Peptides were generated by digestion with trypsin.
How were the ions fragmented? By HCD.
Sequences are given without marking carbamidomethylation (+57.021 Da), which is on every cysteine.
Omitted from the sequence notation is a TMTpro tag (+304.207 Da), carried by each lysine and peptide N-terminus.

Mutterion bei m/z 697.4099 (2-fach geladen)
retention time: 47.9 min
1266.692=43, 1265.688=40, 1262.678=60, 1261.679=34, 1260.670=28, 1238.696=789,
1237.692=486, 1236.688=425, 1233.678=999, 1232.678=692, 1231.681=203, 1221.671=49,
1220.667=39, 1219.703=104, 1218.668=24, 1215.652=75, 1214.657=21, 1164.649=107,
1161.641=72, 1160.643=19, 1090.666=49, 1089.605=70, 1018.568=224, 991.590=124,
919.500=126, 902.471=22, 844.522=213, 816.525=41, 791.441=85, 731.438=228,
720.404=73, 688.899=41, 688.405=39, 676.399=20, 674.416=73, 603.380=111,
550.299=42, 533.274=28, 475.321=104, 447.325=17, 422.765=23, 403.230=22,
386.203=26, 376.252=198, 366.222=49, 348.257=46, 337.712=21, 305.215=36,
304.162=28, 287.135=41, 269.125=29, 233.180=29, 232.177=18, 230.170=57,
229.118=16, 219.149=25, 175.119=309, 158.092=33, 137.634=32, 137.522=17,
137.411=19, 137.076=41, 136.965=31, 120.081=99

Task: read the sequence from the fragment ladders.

Precursor record: m/z 697.4099 | charge 2+ | neutral mass 1392.805 Da.

Reading from the C-terminal end, the y series starts at water plus a proton (19.018):
y1 175.119: +156.101 = R
y2 304.162: +129.043 = E
y3 403.230: +99.068 = V
y4 550.299: +147.069 = F
y6 720.404: +170.105 = maybe A + V, or G + L/I; order not shown
y7 791.441: +71.037 = A
y8 919.500: +128.059 = Q
y9 1018.568: +99.068 = V
Step from the last y ion to MH+: 375.24 = A with the terminal +304.21

b series, reading in from the N-terminus, initial value a proton (1.007):
b1 376.252: +375.245 = A with the terminal +304.21
b2 475.321: +99.069 = V
b3 603.380: +128.059 = Q
b4 674.416: +71.036 = A
b5 731.438: +57.022 = G
b6 844.522: +113.084 = L/I
b7 991.590: +147.068 = F
b8 1090.666: +99.076 = V
b9 1219.703: +129.037 = E
MH+ - H2O - last b ion: 156.10 = R

Result: AVQAGIFVER, 1392.805 Da (calculated). The mass differences alone cannot distinguish L from I.

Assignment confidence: 99%
Assignments: 120.081: Imm-F | 158.092: y1-NH3 | 175.119: y1 | 287.135: y2-NH3 | 304.162: y2 | 305.215: cleaved tag | 348.257: a1 | 376.252: b1 | 386.203: y3-NH3 | 403.230: y3 | 447.325: a2 | 475.321: b2 | 533.274: y4-NH3 | 550.299: y4 | 603.380: b3 | 674.416: b4 | 688.405: prec-H2O²⁺ | 688.899: prec-NH3²⁺ | 720.404: y6 | 731.438: b5 | 791.441: y7 | 816.525: a6 | 844.522: b6 | 902.471: y8-NH3 | 919.500: y8 | 991.590: b7 | 1018.568: y9 | 1090.666: b8 | 1219.703: b9